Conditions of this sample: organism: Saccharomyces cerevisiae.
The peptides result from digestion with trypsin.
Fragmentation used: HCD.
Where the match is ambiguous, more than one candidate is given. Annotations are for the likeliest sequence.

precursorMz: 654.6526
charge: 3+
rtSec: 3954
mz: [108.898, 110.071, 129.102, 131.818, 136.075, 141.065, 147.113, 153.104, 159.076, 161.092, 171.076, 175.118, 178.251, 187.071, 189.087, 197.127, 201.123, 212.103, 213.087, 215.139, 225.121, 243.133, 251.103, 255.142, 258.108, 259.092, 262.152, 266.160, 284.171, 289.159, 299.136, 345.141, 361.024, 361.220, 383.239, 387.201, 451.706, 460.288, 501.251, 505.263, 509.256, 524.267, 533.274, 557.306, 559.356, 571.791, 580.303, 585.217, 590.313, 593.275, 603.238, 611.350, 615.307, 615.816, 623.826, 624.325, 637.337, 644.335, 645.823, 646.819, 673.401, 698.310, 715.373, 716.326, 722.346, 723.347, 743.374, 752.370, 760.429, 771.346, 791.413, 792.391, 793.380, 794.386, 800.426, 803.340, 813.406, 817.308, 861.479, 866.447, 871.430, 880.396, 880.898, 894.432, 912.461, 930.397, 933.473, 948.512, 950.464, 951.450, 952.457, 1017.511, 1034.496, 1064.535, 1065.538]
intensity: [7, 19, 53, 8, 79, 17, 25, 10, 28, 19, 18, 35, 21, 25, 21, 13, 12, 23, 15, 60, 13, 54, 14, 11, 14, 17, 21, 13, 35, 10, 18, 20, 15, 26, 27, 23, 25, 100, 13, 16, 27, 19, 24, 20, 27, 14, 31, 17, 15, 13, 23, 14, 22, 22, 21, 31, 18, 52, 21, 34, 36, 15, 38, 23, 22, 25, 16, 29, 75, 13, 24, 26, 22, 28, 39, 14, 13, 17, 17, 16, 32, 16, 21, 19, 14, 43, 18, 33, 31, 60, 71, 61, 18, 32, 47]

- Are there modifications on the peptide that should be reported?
  None to report.

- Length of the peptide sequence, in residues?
  19 residues in total.

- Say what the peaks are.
  * 175.118 = y1
* 262.152 = y2
* 361.220 = y3
* 460.288 = y4
* 559.356 = y5
* 673.401 = y6
* 760.429 = y7
* 861.479 = y8
* 948.512 = y9
* 580.303 = y11++
* 623.826 = y12++
* 345.141 = b4
* 803.340 = b8
* 571.791 = y11-NH3++
* 615.307 = y12-NH3++
* 585.217 = b6-H2O
* 299.136 = internal-SPN
* 624.325 = y12++ 13C

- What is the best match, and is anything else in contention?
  {"AGSEEEISPNSTSNVVVSR": "99%"}

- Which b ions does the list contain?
  b4 and b8.

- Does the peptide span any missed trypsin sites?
  Count: 0.

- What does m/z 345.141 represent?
  Peak at m/z 345.141, assigned b4: the first 4 residues (AGSE), charge 1+.

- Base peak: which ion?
  The peak at m/z 460.288 is assigned to y4, which represents the last 4 residues (VVSR), charge 1+.